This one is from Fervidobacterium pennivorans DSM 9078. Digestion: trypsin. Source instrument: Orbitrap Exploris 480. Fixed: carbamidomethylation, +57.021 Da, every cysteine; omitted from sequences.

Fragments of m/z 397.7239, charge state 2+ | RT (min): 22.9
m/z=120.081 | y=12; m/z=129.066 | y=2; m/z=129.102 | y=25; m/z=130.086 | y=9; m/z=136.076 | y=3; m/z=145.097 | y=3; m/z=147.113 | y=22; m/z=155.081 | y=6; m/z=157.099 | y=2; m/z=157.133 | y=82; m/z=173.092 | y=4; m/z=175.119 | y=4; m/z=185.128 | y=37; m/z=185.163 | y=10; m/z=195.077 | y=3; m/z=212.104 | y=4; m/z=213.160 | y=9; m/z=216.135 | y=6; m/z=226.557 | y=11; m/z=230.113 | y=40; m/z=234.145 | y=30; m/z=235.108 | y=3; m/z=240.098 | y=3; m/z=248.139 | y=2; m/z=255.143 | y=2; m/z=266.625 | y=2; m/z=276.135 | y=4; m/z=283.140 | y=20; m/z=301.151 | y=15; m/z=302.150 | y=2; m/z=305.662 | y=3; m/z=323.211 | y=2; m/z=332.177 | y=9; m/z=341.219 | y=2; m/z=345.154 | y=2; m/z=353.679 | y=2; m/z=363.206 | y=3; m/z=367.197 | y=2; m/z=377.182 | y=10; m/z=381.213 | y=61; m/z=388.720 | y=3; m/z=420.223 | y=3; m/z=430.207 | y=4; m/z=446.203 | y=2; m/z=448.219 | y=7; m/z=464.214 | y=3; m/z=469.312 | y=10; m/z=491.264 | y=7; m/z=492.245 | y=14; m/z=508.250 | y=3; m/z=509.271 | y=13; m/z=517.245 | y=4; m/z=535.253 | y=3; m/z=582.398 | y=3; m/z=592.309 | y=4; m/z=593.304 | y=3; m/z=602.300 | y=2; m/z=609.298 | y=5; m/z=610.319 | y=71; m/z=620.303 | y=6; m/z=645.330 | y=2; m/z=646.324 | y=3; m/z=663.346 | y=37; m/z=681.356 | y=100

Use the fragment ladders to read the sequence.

The precursor is at m/z 397.7239, its charge is 2+, and its neutral mass is 793.433 Da.

Take water plus a proton (19.018) as the start and read the y series from the C-terminus:
y1 147.113: +128.095 = K
y2 234.145: +87.032 = S
y3 381.213: +147.068 = F
y4 509.271: +128.058 = Q
y5 610.319: +101.048 = T
y6 681.356: +71.037 = A
MH+ - last y ion: 113.08 = L/I

The match is IATQFSK (calculated mass 793.433 Da). The ladders do not distinguish L from I.

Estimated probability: 0.99
Fragment assignments: y1+ +K = 147.113, y2+ +S = 234.145, y3+ +F = 381.213, y4+ +Q = 509.271, y5+ +T = 610.319, y5++ = 305.662, y6+ +A = 681.356, b2+ +IA = 185.128, y1-H2O+ = 129.102, y1-NH3+ = 130.086, y2-H2O+ = 216.135, y3-H2O+ = 363.206, y4-H2O+ = 491.264, y4-NH3+ = 492.245, y5-H2O+ = 592.309, y6-H2O+ = 663.346, y6-H2O++ = 332.177, a2+ = 157.133, parent-H2O++ = 388.720, int. AT-CO = 145.097, int. AT-H2O = 155.081, int. AT = 173.092, int. TQ-H2O = 212.104, int. TQ = 230.113, int. FS = 235.108, int. QF-CO = 248.139, int. QF = 276.135, int. ATQ-H2O = 283.140, int. ATQ = 301.151, int. TQF = 377.182, int. ATQF = 448.219, int. TQFS = 464.214, immonium F = 120.081